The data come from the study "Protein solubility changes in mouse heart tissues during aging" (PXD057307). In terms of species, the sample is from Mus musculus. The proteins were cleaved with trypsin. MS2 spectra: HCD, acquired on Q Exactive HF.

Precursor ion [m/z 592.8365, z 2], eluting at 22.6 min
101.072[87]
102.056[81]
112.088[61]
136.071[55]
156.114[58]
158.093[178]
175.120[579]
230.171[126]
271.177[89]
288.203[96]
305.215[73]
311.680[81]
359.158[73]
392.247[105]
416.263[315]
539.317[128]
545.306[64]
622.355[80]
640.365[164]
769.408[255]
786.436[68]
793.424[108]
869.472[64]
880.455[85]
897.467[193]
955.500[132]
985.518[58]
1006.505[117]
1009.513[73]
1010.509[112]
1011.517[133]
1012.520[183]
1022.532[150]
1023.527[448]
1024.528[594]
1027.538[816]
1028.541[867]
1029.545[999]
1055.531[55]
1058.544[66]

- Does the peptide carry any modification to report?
  Yes (a TMTpro tag on the N-terminus).

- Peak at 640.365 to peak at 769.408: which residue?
  The separation is 129.043, consistent with glutamate (E) at residue mass 129.043.

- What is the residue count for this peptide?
  Residue count: 7.

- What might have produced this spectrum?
  [+304.2071]-SFTEQLR
Estimated probability: 99%

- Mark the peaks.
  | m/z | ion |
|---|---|
| 101.072 | Q immonium |
| 102.056 | E immonium |
| 112.088 | R-NH3 immonium |
| 158.093 | y1-NH3 |
| 175.120 | y1 |
| 271.177 | y2-NH3 |
| 288.203 | y2 |
| 305.215 | whole tag |
| 359.158 | internal-TEQ |
| 392.247 | b1 |
| 416.263 | y3 |
| 539.317 | b2 |
| 545.306 | y4 |
| 622.355 | b3-H2O |
| 640.365 | b3 |
| 769.408 | b4 |
| 793.424 | y6 |
| 869.472 | a5 |
| 897.467 | b5 |

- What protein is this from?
  Protein argonaute-2 (Ago2, Q8CJG0), residues 470 to 476; number of other genes with the same peptide: 1.

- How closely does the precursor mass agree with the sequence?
  The calculated value is m/z 592.8334, and the resulting error is +5.3 ppm.

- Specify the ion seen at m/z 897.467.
  m/z 897.467 is due to b5, that is, the first 5 residues (SFTEQ), charge 1+.